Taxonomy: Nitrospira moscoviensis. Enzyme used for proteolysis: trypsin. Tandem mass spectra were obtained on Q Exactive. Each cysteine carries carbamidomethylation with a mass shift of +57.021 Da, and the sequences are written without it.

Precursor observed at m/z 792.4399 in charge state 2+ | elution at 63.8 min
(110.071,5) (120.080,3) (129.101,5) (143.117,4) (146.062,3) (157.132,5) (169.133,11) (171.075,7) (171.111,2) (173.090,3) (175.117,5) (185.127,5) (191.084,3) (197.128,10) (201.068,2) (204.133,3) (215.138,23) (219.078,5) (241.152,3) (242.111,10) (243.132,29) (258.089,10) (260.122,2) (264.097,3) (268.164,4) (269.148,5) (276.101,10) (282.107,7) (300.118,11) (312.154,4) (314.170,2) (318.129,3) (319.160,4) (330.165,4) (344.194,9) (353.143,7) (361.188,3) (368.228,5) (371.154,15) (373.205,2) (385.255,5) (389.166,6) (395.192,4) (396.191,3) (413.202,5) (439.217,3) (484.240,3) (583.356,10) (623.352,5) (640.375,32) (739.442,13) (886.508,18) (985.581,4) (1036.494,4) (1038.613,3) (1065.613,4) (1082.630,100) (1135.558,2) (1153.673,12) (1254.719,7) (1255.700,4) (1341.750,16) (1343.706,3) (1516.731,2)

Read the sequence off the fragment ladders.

Precursor: m/z 792.4399; charge: 2+; neutral mass: 1582.865 Da.

From the C-terminus, the y series, with water plus one proton (19.018) as its origin:
y1 175.117: +156.099 = R
y3 385.255: +210.138 = possibly L/I + P
y5 583.356: +198.101 = possibly P + T
y6 640.375: +57.019 = G
y7 739.442: +99.067 = V
y8 886.508: +147.066 = F
y9 985.581: +99.073 = V
y10 1082.630: +97.049 = P
y11 1153.673: +71.043 = A
y12 1254.719: +101.046 = T
y13 1341.750: +87.031 = S
Interval from the last y ion to the full peptide (MH+): 242.12 = possibly E + L/I, or K + N

b series, N-terminal end first, starting from the mass of a proton (1.007):
b2 243.132: +242.125 = possibly E + L/I, or K + N
b3 330.165: +87.033 = S

Sequence with mass gaps: (242.125 Da)STAPVFVG(198.101 Da)(210.138 Da)R.

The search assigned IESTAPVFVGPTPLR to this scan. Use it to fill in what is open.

IE weighs 242.127, for the gap of 242.125.
PT weighs 198.100, for the gap of 198.101.
PL weighs 210.137, for the gap of 210.138.
The peptide's calculated mass is 1582.872 Da.

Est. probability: 0.99
Peaks accounted for: Imm-F (120.080); internal-PV-CO (169.133); internal-TA (173.090); y_1 (175.117); internal-PV (197.128); a_2 (215.138); internal-STA-H2O (242.111); b_2 (243.132); internal-STA (260.122); internal-APV (268.164); internal-EST-H2O (300.118); b_3-H2O (312.154); internal-EST (318.129); b_3 (330.165); internal-PVF (344.194); y_3-NH3 (368.228); y_3 (385.255); internal-ESTA (389.166); b_4-H2O (413.202); b_5-H2O (484.240); y_5 (583.356); y_6-NH3 (623.352); y_6 (640.375); y_7 (739.442); y_8 (886.508); y_9 (985.581); y_10-NH3 (1065.613); y_10 (1082.630); y_11 (1153.673); y_12 (1254.719); y_13 (1341.750)